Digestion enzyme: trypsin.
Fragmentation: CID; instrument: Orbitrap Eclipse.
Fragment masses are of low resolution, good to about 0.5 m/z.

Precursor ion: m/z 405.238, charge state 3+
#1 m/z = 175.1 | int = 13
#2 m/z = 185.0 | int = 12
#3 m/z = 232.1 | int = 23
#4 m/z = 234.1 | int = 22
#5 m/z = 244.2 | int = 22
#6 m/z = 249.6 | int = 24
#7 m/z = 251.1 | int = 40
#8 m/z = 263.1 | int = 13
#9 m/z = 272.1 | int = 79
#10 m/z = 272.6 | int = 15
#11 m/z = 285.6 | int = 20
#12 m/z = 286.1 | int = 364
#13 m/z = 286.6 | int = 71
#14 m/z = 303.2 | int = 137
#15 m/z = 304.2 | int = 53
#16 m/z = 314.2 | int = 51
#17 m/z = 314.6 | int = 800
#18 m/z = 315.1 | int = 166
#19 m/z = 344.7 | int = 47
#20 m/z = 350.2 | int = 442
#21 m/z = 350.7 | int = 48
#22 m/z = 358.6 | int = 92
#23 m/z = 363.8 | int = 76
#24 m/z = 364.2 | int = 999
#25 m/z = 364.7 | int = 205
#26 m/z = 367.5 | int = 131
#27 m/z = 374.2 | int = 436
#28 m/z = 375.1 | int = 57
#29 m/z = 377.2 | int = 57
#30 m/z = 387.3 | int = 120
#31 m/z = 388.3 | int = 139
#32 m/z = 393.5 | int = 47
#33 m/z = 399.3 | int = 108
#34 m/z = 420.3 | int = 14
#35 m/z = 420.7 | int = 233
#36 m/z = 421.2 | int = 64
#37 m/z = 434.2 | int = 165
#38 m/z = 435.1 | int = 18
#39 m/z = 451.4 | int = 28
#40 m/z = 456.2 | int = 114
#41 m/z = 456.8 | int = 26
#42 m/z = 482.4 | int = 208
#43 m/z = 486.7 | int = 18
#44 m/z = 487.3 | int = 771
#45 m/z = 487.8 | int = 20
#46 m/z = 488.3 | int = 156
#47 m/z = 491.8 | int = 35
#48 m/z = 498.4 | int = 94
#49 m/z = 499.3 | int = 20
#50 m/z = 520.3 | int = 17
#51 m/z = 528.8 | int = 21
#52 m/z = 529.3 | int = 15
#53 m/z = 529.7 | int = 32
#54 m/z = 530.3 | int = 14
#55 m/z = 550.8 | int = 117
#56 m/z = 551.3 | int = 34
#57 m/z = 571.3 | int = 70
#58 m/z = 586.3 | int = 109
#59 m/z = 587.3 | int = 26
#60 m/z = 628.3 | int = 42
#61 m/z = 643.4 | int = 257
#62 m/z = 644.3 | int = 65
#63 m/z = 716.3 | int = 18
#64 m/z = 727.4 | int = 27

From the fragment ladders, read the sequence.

The precursor appears at m/z 405.238 with charge 3+; its neutral mass is 1212.692 Da.

y series, C-terminal end first, starting from the mass of water plus a proton (19.018):
y2 232.1: +213.1 = tentatively G + R, or N + V, order unknown
y3 303.2: +71.1 = A
y4 374.2: +71.0 = A
y5 487.3: +113.1 = L/I
y6 586.3: +99.0 = V
y7 643.4: +57.1 = G
Gap between the last y ion and the whole peptide (MH+): 570.3 = tentatively E + H, after taking off the terminal +304.21, order unknown

b series from the N-terminal end, starting value H+ (1.007):
b1 434.2: +433.2 = E with the terminal +304.21
b2 571.3: +137.1 = H
b3 628.3: +57.0 = G
b4 727.4: +99.1 = V

Together the steps give (tmtpro)-EHGVLAA[213.1], with each open stretch written as its mass. L = Leu or Ile.

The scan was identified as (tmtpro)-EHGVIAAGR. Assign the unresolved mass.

GR accounts for the 213.1 gap (calc. 213.123).
Total: 1212.690 Da calculated, 1212.692 Da from the precursor.

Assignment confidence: 99%
Matched peaks:
232.1	y2
303.2	y3
374.2	y4
487.3	y5
244.2	y5++
586.3	y6
643.4	y7
434.2	b1
571.3	b2
628.3	b3
314.6	b3++
727.4	b4
364.2	b4++
420.7	b5++
456.2	b6++
491.8	b7++
286.1	b2++ or y3-NH3
399.3	precursor-H2O+++
375.1	y4 M+1
435.1	b1 M+1
587.3	y6 M+1
644.3	y7 M+1